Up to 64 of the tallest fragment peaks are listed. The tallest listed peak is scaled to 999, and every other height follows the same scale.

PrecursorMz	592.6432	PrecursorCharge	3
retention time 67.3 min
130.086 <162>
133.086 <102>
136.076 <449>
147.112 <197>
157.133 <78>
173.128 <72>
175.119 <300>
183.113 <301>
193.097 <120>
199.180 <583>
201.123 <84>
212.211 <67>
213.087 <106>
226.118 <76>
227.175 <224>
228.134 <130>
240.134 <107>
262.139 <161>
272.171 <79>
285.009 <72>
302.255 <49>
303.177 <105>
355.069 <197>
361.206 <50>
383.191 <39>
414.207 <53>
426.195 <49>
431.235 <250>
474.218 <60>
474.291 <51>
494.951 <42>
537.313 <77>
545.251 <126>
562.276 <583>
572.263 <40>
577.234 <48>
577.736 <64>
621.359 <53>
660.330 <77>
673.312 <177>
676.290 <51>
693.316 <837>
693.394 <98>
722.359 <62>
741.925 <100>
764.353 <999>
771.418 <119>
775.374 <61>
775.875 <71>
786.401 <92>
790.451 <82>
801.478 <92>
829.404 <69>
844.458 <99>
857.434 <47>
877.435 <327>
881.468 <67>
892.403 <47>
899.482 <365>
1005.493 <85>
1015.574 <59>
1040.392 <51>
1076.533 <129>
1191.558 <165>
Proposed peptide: LLTEKDAQIAMMQQR
Est. probability: 99%
Modified residues: none
Monoisotopic mass: 1774.9070 Da
Share of listed intensity explained: 57%
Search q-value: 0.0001
Protein match: Nuclear mitotic apparatus protein 1 (Numa1, E9Q7G0)
Protein positions: 241-255
Protein's organism: Mus musculus
Residues the ladder does not order: T3-E4
Ions assigned: y1+ 175.119 | a2+ 199.180 | b2+ 227.175 | y2+ 303.177 | y3-NH3+ 414.207 | y3+ 431.235 | internal TEKD 474.218 | y4-NH3+ 545.251 | y4+ 562.276 | y11++ 660.330 | y5-NH3+ 676.290 | y5+ 693.316 | y6+ 764.353 | b7+ 771.418 | y13++ 775.374 | y13++ isotope 775.875 | y7+ 877.435 | b8-H2O+ 881.468 | b8+ 899.482 | y8+ 1005.493 | y9+ 1076.533 | y10+ 1191.558

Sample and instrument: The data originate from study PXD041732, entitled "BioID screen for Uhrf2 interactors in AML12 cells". Organism(s): Mus musculus. Recorded for this sample: strain: AML12; material: hepatocyte cell line cells; genotype: doxycycline-inducible Uhrf2-BioID; treatment: doxycycline + MG-132; dose: doxycycline 10 ug/ml, MG-132 5 uM; medium: DMEM, 10% FBS, 1% penicillin/streptomycin, 50 uM biotin; extract: streptavidin pull-down of biotinylated proteins. Enzymatic digestion was performed using trypsin. The mass spectrometer was Q Exactive HF.